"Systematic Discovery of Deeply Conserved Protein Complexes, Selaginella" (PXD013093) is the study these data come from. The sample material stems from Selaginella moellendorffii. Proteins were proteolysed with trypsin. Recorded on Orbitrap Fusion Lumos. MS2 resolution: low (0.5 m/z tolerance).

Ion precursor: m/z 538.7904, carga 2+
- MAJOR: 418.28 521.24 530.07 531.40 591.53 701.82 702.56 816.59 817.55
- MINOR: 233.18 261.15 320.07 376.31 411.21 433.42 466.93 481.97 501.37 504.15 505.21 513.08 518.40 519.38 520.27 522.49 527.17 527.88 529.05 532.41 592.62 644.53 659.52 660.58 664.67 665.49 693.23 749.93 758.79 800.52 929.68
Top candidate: FLDGLINER
Probability: 0.99
PTMs: none; Formula: C48H77N13O15; Calculated mass: 1075.5662 Da; Cleavages seen: 6 of 8; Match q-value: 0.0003; Precursor neutral mass: 1075.566 Da; Order not fixed by the main ion series: N7-R9
Peak annotations: 816.59: y7; 531.40: y4; 817.55: y7 M+1; 530.07: prec-18(2+); 418.28: y3; 233.18: a2; 659.52: b6; 261.15: b2; 376.31: b3; 433.42: b4; 532.41: y4 M+1; 518.40: a5; 660.58: b6 M+1; 644.53: y5; 929.68: y8